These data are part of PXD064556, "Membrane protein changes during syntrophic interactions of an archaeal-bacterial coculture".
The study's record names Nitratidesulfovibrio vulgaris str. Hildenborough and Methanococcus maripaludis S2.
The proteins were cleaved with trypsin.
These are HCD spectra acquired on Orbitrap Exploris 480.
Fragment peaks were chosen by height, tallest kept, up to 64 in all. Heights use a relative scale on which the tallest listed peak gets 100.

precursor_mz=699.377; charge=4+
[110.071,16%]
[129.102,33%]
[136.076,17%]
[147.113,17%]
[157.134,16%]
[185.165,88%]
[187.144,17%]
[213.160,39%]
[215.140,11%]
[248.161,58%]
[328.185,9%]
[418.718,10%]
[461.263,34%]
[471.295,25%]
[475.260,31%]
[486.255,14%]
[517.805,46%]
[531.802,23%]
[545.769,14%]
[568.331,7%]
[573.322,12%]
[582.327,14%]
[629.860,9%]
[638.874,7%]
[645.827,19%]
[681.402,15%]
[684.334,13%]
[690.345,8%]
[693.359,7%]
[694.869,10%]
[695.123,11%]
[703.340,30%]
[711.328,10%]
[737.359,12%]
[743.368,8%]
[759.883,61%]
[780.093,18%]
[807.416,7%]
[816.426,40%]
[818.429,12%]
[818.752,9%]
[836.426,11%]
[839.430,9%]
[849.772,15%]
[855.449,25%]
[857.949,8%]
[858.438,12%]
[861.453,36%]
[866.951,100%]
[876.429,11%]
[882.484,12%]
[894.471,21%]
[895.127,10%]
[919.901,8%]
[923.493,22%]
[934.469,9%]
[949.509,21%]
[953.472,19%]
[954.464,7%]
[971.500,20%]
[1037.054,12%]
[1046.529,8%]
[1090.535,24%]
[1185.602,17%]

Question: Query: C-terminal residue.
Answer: K, lysine.

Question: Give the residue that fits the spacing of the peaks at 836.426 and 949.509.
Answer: The residue matching the gap of 113.083 is leucine or isoleucine (L/I), residue mass 113.084.

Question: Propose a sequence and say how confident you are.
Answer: LVEDHKNILTIIDTVHNKYNADTK, almost certain, 99%

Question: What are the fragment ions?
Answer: 110.071 (imm H), 129.102 (y1-H2O), 136.076 (imm Y), 147.113 (y1), 185.165 (a2), 187.144 (internal LT-CO), 213.160 (b2), 215.140 (internal LT), 248.161 (y2), 418.718 (b7^2+), 475.260 (b8^2+), 531.802 (b9^2+), 545.769 (y9^2+), 573.322 (b10-H2O^2+), 582.327 (b10^2+), 629.860 (b11-H2O^2+), 638.874 (b11^2+), 645.827 (y11^2+), 694.869 (parent-H2O^4+), 695.123 (parent-NH3^4+), 703.340 (y12^2+), 711.328 (y6), 759.883 (y13^2+), 780.093 (y20^3+), 807.416 (y14-H2O^2+), 816.426 (y14^2+), 818.429 (y21^3+), 836.426 (b7), 839.430 (y7), 849.772 (b22^3+), 857.949 (y15-H2O^2+), 858.438 (y15-NH3^2+), 861.453 (y22^3+), 866.951 (y15^2+), 894.471 (y23^3+), 923.493 (y16^2+), 949.509 (b8), 953.472 (y8), 1037.054 (y18^2+), 1090.535 (y9)

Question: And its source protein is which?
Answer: Uncharacterized protein (MMP0262, Q6M0K8, Methanococcus maripaludis), residues 57 to 80.